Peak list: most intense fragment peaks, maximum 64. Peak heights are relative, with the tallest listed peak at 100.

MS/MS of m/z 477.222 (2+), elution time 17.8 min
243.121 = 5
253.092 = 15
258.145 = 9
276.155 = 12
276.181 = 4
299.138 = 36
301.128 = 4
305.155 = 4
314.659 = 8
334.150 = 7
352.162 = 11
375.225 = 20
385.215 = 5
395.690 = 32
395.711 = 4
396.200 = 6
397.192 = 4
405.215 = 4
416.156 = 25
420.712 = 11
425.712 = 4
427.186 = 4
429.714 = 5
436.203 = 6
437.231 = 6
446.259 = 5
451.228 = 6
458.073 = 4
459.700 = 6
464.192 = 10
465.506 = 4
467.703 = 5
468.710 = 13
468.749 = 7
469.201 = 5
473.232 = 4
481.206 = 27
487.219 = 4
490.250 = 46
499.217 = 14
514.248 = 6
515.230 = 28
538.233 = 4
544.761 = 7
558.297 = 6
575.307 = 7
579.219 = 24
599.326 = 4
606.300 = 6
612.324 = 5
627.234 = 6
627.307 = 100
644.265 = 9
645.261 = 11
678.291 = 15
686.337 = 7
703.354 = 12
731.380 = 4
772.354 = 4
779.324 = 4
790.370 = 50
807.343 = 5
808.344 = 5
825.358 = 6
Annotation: 627.307 is y5 | 790.370 is y6 | 490.250 is y4 | 299.138 is a2 | 395.690 is y6^2 | 481.206 is internal HDVE | 416.156 is internal YHD | 579.219 is b4 | 375.225 is y3 | 253.092 is internal HD | 678.291 is b5 | 468.710 is precursor-17^2 | 276.155 is y2 | 352.162 is internal HDV | 464.192 is b3 | 258.145 is y2-18 | 436.203 is a3 | 772.354 is y6-18 | 305.155 is y5-18^2 | 301.128 is internal YH | 473.232 is y4-17
Peptide: YYHDVEK [confident]
Mods: none; Calculated mass: 952.4290 Da; Share of listed intensity explained: 63%; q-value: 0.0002; Taxon: Phocaeicola dorei; Stretches of unproven order: E6-K7

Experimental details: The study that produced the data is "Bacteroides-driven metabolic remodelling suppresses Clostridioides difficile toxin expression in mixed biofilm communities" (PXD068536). Origin (species): Phocaeicola dorei CL02T00C15. The study asks how Bacteroides species change Clostridioides difficile toxin expression in mixed biofilms. Proteomics compares Phocaeicola (Bacteroides) dorei biofilms grown alone with biofilms co-cultured with C. difficile, three biological replicates each. Sample conditions: strain: CL02T00C15; medium: SAB+ broth. Enzyme used for proteolysis: trypsin. Spectrometer: timsTOF Pro.